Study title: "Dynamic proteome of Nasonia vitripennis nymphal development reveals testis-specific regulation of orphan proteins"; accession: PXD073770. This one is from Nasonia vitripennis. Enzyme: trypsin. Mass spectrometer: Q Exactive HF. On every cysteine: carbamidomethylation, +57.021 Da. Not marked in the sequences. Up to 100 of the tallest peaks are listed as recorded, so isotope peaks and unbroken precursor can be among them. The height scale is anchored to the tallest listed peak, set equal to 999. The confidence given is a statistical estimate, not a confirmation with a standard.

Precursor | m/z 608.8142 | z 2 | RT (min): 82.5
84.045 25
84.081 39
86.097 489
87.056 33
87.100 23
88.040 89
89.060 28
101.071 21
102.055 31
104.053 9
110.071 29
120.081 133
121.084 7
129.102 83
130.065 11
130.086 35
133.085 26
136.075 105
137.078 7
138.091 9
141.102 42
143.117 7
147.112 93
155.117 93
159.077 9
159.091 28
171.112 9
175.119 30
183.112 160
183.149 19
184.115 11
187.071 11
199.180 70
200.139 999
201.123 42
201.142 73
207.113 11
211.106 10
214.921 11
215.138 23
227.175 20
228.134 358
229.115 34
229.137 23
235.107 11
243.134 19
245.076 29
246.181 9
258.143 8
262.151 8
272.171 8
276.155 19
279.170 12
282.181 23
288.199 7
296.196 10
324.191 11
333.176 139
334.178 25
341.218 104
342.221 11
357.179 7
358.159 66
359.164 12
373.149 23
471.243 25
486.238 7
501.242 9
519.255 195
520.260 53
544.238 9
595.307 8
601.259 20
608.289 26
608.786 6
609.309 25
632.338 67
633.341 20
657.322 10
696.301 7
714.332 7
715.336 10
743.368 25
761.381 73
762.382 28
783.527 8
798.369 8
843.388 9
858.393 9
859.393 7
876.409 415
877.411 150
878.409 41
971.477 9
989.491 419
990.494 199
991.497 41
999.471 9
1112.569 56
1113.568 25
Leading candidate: NLIDEIWGEK
Assignment confidence: firm
Modified residues: none | Calculated mass: 1215.6136 Da | Matched intensity: 80% | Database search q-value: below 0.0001 | Observed mass: 1215.614 Da | Residues the ladder does not order: N1-L2
Peak identities: 147.112 is y1, 276.155 is y2, 333.176 is y3, 519.255 is y4, 632.338 is y5, 761.381 is y6, 876.409 is y7, 989.491 is y8, 228.134 is b2, 341.218 is b3, 129.102 is y1-18, 130.086 is y1-17, 258.143 is y2-18, 501.242 is y4-18, 743.368 is y6-18, 858.393 is y7-18, 971.477 is y8-18, 211.106 is b2-17, 324.191 is b3-17, 87.056 is a1, 200.139 is a2, 159.077 is internal GE-28, 187.071 is internal GE, 199.180 is internal LI-28, 215.138 is internal EI-28, 227.175 is internal LI, 243.134 is internal EI, 245.076 is internal DE, 358.159 is internal IDE, 373.149 is internal WGE, 471.243 is internal LIDE, 544.238 is internal DEIW, 84.045 is imm E-18, 84.081 is imm K-17, 86.097 is imm L/I, 88.040 is imm D, 102.055 is imm E, 159.091 is imm W, 87.100 is imm L/I isotope, 201.142 is a2 isotope, 229.137 is b2 isotope, 334.178 is y3 isotope, 342.221 is b3 isotope, 359.164 is internal IDE isotope, 520.260 is y4 isotope, 633.341 is y5 isotope, 762.382 is y6 isotope, 859.393 is y7-18 isotope, 877.411 is y7 isotope, 878.409 is y7 2nd isotope, 990.494 is y8 isotope, 991.497 is y8 2nd isotope